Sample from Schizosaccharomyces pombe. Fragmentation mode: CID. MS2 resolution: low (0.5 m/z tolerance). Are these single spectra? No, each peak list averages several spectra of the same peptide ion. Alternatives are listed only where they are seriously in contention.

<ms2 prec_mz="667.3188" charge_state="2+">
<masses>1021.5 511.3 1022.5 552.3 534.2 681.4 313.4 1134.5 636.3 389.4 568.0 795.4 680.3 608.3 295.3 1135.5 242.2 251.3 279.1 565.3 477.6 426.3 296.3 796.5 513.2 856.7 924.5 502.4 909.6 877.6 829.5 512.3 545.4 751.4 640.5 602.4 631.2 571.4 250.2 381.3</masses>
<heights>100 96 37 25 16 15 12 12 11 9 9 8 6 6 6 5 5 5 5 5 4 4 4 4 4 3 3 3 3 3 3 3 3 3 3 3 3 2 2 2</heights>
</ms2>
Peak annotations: 565.3 = y5, 680.3 = y6 +D, 795.4 = y7 +D, 924.5 = y8 +E, 1021.5 = y9 +P, 1134.5 = y10 +I, 568.0 = y10(2+), 313.4 = b3 +QAI, 389.4 = y7-18(2+), 295.3 = b3-18, 636.3 = b6-18, 751.4 = b7-18, 511.3 = y9(2+) or a5, 796.5 = y7 isotope, 1022.5 = y9 isotope, 1135.5 = y10 isotope
Assignment: QAIPEDDLSSMK
Estimated probability: 99%
Modified residues: none; Molecular formula: C55H92N14O22S; Protein's organism: Schizosaccharomyces pombe; Order not fixed by the main ion series: Q1-A2, L8-K12